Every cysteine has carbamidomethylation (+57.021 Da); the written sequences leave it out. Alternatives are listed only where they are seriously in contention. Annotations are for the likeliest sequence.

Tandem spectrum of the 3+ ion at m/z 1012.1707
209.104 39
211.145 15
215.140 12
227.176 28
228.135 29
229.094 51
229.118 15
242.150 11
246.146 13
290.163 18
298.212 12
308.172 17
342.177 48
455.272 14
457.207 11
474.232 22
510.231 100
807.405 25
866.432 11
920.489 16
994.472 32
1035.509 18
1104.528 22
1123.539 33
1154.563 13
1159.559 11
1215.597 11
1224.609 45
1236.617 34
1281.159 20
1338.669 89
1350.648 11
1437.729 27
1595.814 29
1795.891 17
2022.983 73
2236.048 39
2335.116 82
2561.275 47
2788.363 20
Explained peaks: 246.146 (y2), 474.232 (y4), 209.104 (b2), 308.172 (b3), 510.231 (b5), 807.405 (b8), 920.489 (b9), 1035.509 (b10), 1350.648 (b13), 2236.048 (b20), 2335.116 (b21), 1224.609 (b22 2+), 2561.275 (b23), 1281.159 (b23 2+), 228.135 (y2-H2O), 229.118 (y2-NH3), 342.177 (y3-H2O), 457.207 (y4-NH3), 290.163 (b3-H2O), 1104.528 (b11-H2O), 1159.559 (b21-NH3 2+), 1215.597 (b22-H2O 2+), 227.176 (internal-IL), 229.094 (internal-NN)
Candidates, best first:
- HAVSDPSILDSLDLNEDEREVLINNIN (prob. 90%)
Modifications: none | Molecular formula: C128H208N36O49 | Share of listed intensity explained: 63% | Bonds covered: 12 of 26 | Source protein: Eukaryotic translation initiation factor 2 subunit 1 (Eif2s1, Q6ZWX6) | Protein's organism: Mus musculus | Cleavage: one end was not made by the enzyme | Order not shown by the fragments: H1-A2, S4-D5, P6-I8, S11-D13, L14-E20, I26-N27

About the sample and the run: Sample: Mus musculus. The study asks how deficiency of insulin-degrading enzyme (IDE) affects protein homeostasis and the unfolded protein response in pancreatic beta cells. Islets from three IDE knockout and three wild-type non-obese diabetic (NOD) mice were compared by label-free proteomics, each sample injected three times. The sample: strain: NOD; material: pancreatic islets. The enzyme used for digestion was trypsin. Instrument: timsTOF. Note that fragments of known charge are reported as if singly charged.